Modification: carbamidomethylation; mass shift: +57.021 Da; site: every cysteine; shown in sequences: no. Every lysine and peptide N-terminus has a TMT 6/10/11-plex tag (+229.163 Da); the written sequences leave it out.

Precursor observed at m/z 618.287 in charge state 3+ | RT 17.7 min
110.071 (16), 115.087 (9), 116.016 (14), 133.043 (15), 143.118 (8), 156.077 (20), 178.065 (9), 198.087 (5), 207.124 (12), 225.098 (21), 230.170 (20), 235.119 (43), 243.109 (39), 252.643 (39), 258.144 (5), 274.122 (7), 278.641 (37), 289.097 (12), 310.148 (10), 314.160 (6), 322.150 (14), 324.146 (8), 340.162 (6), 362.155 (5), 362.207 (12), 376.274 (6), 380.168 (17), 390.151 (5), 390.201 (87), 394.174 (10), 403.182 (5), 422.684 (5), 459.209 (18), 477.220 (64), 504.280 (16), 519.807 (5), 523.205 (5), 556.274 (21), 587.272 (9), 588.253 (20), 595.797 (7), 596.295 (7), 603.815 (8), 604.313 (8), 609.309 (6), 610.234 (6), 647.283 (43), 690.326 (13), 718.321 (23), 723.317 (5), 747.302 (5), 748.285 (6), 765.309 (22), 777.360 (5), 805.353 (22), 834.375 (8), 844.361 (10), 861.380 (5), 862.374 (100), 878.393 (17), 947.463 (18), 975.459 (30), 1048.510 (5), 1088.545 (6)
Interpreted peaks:
110.071,imm. H
133.043,imm. C(cam)
156.077,y1
207.124,int PH-28
225.098,y2-18
230.170,intact tag
235.119,int PH
243.109,y2
258.144,int SGL
274.122,int LC
289.097,int CQ
322.150,int PHS
362.155,y3-18
362.207,a1
380.168,y3
390.201,b1
459.209,y4-18
477.220,y4
523.205,int CQPH
587.272,y5-18
588.253,y5-17
647.283,b3
690.326,a4
718.321,b4
723.317,y13-18^2+
747.302,y6-18
748.285,y6-17
765.309,y6
777.360,a5
805.353,b5
834.375,a6
844.361,b6-18
862.374,b6
878.393,y7
947.463,a7
975.459,b7
1088.545,b8
First choice: CPCASGLLCQPHSH
Reliability: confident
Formula: C73[13C]4H122N23[15N]O23S3
Calculated mass: 1851.8381 Da
Matched intensity: 74%
Backbone bonds with an ion: 11 of 13
Organism: Homo sapiens
Observed mass: 1851.839 Da
Cleavage: one end was not made by the enzyme
Order not shown by the fragments: P2-C3, C9-Q10

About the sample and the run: The analysed material came from Homo sapiens. Conditions of this sample: material: vitreous humor. Enzyme: trypsin. The measurements used Orbitrap Exploris 480 as the mass spectrometer and HCD for fragmentation.